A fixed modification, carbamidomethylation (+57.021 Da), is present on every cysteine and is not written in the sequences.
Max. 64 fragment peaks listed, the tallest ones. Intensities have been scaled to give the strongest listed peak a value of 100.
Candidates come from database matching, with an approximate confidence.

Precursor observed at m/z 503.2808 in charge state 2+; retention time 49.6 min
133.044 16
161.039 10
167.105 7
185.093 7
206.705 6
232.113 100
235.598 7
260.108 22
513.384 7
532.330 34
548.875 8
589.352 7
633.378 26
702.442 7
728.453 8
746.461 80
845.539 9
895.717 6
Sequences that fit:
1. CVLTPLFR (near certain)
Monoisotopic mass: 1004.5477 Da | Error: -0.7 ppm | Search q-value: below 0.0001 | Organism: Trichoplusia ni | Stretches of unproven order: P5-R8
Ions assigned: 232.113 a2 | 746.461 y6 | 532.330 y4 | 633.378 y5 | 260.108 b2 | 133.044 a1 | 845.539 y7 | 728.453 y6-18

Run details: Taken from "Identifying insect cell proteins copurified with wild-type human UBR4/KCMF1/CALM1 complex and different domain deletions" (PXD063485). Taxonomy: Trichoplusia ni. Sample details: strain: High Five cells; material: purified recombinant human UBR4/KCMF1/CALM1 complex with copurified insect proteins; extract: HisTrap affinity and size-exclusion purification. Protease: trypsin. Measured on Orbitrap Exploris 480 (HCD).